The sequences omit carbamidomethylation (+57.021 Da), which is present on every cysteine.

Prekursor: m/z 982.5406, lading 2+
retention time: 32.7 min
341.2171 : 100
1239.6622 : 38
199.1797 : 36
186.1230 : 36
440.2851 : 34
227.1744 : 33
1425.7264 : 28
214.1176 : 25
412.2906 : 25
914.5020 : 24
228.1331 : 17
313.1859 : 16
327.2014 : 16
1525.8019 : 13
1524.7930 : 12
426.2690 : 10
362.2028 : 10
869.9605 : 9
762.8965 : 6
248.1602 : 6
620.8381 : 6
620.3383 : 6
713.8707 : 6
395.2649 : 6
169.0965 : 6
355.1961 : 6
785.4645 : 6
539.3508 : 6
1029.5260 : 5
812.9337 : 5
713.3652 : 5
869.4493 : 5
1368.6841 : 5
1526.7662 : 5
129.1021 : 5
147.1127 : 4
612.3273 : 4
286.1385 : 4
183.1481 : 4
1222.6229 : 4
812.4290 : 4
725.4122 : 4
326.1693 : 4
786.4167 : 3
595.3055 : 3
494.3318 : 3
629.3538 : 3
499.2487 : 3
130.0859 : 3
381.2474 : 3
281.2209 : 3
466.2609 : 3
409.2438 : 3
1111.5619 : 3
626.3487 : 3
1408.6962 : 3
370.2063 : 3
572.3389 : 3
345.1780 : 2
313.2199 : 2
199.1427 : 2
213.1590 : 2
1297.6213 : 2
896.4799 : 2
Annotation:
mz,ion
147.1127,y1 +K
248.1602,y2 +T
362.2028,y3 +N
572.3389,y5 +PI
629.3538,y6 +G
785.4645,y7 +R
914.5020,y8 +E
1029.5260,y9 +D
1239.6622,y11 +PI
620.3383,y11^2
1425.7264,y13 +GE
713.3652,y13^2
1524.7930,y14 +V
762.8965,y14^2
812.4290,y15^2 +V
869.4493,y16^2 +N
227.1744,b2 +II
341.2171,b3 +N
440.2851,b4 +V
539.3508,b5 +V
725.4122,b7 +GE
129.1021,y1-18
130.0859,y1-17
345.1780,y3-17
612.3273,y6-17
896.4799,y8-18
1222.6229,y11-17
1408.6962,y13-17
199.1797,a2
313.2199,a3
412.2906,a4
186.1230,internal-NV-28
199.1427,internal-VV
214.1176,internal-NV
228.1331,internal-IN
286.1385,internal-VGE
313.1859,internal-NVV
326.1693,internal-PID
327.2014,internal-INV
370.2063,internal-NVVG
426.2690,internal-INVV
620.8381,y11^2 M+1
713.8707,y13^2 M+1
812.9337,y15^2 M+1
1525.8019,y14 M+1
Sequence: IINVVGEPIDERGPINTK
Confidence in the match: very high
Error: -3.7 ppm
Share of listed intensity explained: 89%
Bonds covered: 13 of 17
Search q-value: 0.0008
From protein: ATP synthase subunit beta (DASC09_041120, A0AAV5QQN3)
Location: 120-137
Neutral mass: 1963.067 Da
Order not fixed by the main ion series: G6-E7, P8-I9, P14-I15

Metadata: Organism of origin: Saccharomycopsis capsularis. The sample: strain: NRRL Y-17639; genotype: wild type; material: cells; medium: YPD agar; time: vegetative growth, 3 days. enzyme=trypsin. Data were collected with HCD fragmentation on Q Exactive.